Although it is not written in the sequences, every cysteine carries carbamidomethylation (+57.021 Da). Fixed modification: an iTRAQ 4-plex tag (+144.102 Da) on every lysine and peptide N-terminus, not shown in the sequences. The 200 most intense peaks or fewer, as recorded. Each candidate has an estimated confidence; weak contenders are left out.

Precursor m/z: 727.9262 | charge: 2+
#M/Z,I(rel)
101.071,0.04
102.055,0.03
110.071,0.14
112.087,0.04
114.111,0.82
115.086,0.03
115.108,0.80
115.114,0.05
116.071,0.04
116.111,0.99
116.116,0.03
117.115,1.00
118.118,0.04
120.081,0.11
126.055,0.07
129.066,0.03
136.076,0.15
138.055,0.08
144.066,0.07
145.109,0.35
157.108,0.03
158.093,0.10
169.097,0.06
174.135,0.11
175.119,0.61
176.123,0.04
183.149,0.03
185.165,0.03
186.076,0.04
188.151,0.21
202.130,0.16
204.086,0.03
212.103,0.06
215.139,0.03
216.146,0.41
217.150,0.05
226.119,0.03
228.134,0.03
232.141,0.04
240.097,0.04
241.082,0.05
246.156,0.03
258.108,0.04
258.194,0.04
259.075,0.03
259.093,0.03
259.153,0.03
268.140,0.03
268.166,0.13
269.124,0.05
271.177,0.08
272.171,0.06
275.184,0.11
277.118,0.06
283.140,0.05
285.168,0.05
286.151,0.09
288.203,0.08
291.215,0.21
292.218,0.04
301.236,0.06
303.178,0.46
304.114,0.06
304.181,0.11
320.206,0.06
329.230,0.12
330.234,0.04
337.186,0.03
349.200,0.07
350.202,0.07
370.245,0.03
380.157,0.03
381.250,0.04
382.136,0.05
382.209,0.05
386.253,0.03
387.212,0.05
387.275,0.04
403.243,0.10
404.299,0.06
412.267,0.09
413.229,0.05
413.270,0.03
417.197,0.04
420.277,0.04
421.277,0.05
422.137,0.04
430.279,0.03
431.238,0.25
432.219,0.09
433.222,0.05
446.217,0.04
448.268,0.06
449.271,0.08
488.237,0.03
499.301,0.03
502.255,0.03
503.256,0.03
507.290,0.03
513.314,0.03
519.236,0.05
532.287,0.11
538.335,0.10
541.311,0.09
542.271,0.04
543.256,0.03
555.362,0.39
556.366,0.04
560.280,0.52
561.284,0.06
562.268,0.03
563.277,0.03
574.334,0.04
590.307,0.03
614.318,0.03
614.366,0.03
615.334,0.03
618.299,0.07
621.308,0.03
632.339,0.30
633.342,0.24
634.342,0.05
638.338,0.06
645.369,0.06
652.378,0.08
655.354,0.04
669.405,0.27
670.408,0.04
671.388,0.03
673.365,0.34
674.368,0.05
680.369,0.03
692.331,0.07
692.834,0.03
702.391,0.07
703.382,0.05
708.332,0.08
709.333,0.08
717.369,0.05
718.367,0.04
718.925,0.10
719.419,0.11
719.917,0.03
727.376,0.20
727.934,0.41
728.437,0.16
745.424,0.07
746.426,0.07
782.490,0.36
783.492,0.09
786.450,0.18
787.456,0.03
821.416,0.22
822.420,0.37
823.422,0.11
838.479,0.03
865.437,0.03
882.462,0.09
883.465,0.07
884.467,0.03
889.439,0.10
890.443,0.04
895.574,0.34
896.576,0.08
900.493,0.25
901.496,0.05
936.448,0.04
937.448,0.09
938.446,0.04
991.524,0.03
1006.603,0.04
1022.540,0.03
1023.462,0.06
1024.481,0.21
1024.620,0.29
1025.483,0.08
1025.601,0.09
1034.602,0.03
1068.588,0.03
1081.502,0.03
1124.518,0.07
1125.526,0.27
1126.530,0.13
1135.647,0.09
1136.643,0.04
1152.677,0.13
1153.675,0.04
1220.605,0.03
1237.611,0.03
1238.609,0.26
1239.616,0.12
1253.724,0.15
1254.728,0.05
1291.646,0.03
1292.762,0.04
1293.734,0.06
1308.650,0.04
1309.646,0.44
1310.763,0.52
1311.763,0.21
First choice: GTQELLNPAVIR
P(correct): 99%
Modifications: only the fixed ones | Precursor error: +0.3 ppm | Explained intensity: 53% | Cleavages seen: 10 of 11 | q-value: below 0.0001 | From protein: Uncharacterized protein C2orf81 homolog (Q9DAQ4) | Residues: 537-548 | Order not fixed by the main ion series: P8-A9
Labelled peaks: reporter at 117.115; reporter at 116.111; reporter at 114.111; reporter at 115.108; y1 at 175.119; b4 at 560.280; b2 at 303.178; y5 at 555.362; y7 at 782.490; intact tag at 145.109; b5 at 673.365; y8 at 895.574; y9 at 1024.620; y6 at 669.405; b7 at 900.493; b3 at 431.238; b6 at 786.450; b1 at 202.130; y11 at 1253.724; y10 at 1152.677; int. PAV at 268.166; a1 at 174.135; b2 13C at 304.181; a2 at 275.184; a4 at 532.287; p-17^2 at 719.419; a3 at 403.243; y5-17 at 538.335; p-18^2 at 718.925; y1-17 at 158.093; y10-17 at 1135.647; y7 13C at 783.492; y8 13C at 896.576; y2-17 at 271.177; y6-17 at 652.378; y2 at 288.203; a5 at 645.369; int. PA at 169.097; int. NP at 212.103; b4 13C at 561.284; b5 13C at 674.368; y11 13C at 1254.728; reporter at 115.114; b3-18 at 413.229; int. NPA at 283.140; int. NPAV at 382.209; b2-18 at 285.168; b7 13C at 901.496; reporter 13C at 118.118; int. QE at 258.108; b4-18 at 542.271; y1 13C at 176.123; y10 13C at 1153.675; immonium Q at 101.071; b5-18 at 655.354; y9-18 at 1006.603; y6 13C at 670.408; y3 at 387.275; y5 13C at 556.366; immonium R-17 at 112.087; int. PAVI at 381.250; y10-17 13C at 1136.643; int. QE-18 at 240.097; b6 13C at 787.456; b9 at 1068.588; reporter at 116.116; int. LN at 228.134; y1-18 at 157.108; p-17^2 13C at 719.917; y3-17 at 370.245; immonium E at 102.055; b4-17 at 543.256

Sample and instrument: The origin of the sample is Mus musculus. Recorded for this sample: material: sperm; itraq mix: Cmtm4 knockout and wild type. Protease used: trypsin. Instrument used: Q Exactive.